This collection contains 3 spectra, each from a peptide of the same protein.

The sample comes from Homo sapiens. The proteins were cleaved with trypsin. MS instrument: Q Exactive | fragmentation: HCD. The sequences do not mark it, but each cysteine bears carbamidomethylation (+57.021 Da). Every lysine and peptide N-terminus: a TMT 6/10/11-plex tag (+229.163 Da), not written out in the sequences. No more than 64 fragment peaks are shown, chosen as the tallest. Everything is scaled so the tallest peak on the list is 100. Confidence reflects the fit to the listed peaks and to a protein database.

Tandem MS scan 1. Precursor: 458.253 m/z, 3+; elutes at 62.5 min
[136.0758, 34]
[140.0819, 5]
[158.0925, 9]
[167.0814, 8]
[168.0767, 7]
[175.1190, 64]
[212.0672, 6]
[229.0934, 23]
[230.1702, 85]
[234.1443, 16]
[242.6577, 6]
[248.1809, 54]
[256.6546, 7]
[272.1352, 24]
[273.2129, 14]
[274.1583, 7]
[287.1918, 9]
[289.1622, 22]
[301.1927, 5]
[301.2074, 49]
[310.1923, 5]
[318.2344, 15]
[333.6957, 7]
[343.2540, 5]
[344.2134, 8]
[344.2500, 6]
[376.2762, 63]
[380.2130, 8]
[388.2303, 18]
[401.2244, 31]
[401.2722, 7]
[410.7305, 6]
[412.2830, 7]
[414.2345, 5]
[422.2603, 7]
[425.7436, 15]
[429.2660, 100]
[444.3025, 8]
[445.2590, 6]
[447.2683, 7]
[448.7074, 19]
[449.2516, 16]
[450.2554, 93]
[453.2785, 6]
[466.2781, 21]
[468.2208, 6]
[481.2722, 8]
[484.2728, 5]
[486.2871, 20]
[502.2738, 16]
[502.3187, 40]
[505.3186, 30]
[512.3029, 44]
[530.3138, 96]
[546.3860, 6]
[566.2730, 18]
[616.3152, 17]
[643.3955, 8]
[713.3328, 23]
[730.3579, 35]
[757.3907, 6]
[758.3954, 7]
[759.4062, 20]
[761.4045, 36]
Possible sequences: {"AQTLNNNVNR": "very high"}
Ions assigned: 175.1190 [y1]; 289.1622 [y2]; 388.2303 [y3]; 502.2738 [y4]; 616.3152 [y5]; 730.3579 [y6]; 301.2074 [b1]; 429.2660 [b2]; 530.3138 [b3]; 643.3955 [b4]; 158.0925 [y1-17]; 272.1352 [y2-17]; 713.3328 [y6-17]; 512.3029 [b3-18]; 273.2129 [a1]; 401.2722 [a2]; 502.3187 [a3]; 229.0934 [int. NN]; 230.1702 [cleaved tag]

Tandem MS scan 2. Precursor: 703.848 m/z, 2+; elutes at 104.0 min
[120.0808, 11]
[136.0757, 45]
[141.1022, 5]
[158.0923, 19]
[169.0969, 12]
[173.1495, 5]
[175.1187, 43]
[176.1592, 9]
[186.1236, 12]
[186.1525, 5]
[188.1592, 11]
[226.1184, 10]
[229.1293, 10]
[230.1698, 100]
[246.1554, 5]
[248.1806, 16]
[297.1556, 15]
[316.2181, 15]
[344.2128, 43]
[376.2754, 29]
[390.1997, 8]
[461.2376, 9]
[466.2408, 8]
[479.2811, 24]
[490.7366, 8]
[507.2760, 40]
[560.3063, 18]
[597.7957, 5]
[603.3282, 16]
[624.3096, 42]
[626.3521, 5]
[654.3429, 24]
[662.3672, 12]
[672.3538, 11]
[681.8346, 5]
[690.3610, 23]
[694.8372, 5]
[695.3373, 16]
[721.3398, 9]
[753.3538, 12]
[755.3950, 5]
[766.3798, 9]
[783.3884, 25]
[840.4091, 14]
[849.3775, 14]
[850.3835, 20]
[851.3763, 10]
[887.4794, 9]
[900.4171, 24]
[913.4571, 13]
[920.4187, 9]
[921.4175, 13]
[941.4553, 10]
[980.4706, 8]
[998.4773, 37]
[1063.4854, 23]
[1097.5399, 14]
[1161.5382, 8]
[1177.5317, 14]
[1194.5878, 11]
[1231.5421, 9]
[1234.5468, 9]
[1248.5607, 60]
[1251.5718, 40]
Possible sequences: {"NYFEGTGYAR": "very high"}
Ions assigned: 175.1187 [y1]; 246.1554 [y2]; 466.2408 [y4]; 624.3096 [y6]; 753.3538 [y7]; 900.4171 [y8]; 1063.4854 [y9]; 344.2128 [b1]; 507.2760 [b2]; 654.3429 [b3]; 783.3884 [b4]; 840.4091 [b5]; 941.4553 [b6]; 998.4773 [b7]; 1161.5382 [b8]; 158.0923 [y1-17]; 229.1293 [y2-17]; 980.4706 [b7-18]; 316.2181 [a1]; 479.2811 [a2]; 626.3521 [a3]; 755.3950 [a4]; 913.4571 [a6]; 694.8372 [prec-18^2]; 695.3373 [prec-17^2]; 120.0808 [imm F]; 136.0757 [imm Y]; 230.1698 [cleaved tag]

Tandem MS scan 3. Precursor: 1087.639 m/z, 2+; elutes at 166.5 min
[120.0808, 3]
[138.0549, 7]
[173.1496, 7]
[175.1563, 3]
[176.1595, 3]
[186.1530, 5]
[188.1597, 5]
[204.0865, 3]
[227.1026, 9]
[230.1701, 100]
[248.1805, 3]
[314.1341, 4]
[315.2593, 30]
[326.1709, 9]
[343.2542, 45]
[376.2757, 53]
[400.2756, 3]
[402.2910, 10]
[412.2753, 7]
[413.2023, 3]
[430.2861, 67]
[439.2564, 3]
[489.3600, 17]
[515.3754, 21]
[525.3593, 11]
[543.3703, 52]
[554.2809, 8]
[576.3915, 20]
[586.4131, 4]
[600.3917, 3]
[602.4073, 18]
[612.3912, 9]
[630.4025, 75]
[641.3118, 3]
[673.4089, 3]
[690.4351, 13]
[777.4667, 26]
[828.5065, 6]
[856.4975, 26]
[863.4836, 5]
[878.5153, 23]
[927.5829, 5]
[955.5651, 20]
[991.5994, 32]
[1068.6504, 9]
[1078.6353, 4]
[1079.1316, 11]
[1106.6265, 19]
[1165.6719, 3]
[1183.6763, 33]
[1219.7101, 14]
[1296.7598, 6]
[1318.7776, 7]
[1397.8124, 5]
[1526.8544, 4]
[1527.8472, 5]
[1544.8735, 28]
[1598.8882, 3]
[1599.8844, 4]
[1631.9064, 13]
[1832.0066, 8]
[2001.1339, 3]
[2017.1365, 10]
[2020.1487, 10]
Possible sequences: {"LSLSPEVLDLTSNSLK": "very high"}
Ions assigned: 376.2757 [y1]; 489.3600 [y2]; 576.3915 [y3]; 690.4351 [y4]; 777.4667 [y5]; 878.5153 [y6]; 991.5994 [y7]; 1106.6265 [y8]; 1219.7101 [y9]; 1318.7776 [y10]; 1544.8735 [y12]; 1631.9064 [y13]; 1832.0066 [y15]; 343.2542 [b1]; 430.2861 [b2]; 543.3703 [b3]; 630.4025 [b4]; 856.4975 [b6]; 955.5651 [b7]; 1068.6504 [b8]; 1183.6763 [b9]; 1296.7598 [b10]; 1397.8124 [b11]; 1598.8882 [b13]; 673.4089 [y4-17]; 1526.8544 [y12-18]; 1527.8472 [y12-17]; 412.2753 [b2-18]; 525.3593 [b3-18]; 612.3912 [b4-18]; 1165.6719 [b9-18]; 315.2593 [a1]; 402.2910 [a2]; 515.3754 [a3]; 602.4073 [a4]; 828.5065 [a6]; 1078.6353 [prec-18^2]; 1079.1316 [prec-17^2]; 227.1026 [int. PE]; 314.1341 [int. SPE]; 326.1709 [int. PEV]; 413.2023 [int. SPEV]; 439.2564 [int. PEVL]; 554.2809 [int. PEVLD]; 230.1701 [cleaved tag]; 1599.8844 [b13 isotope]

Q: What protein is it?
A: Laminin subunit alpha-3 (LAMA3, Q16787).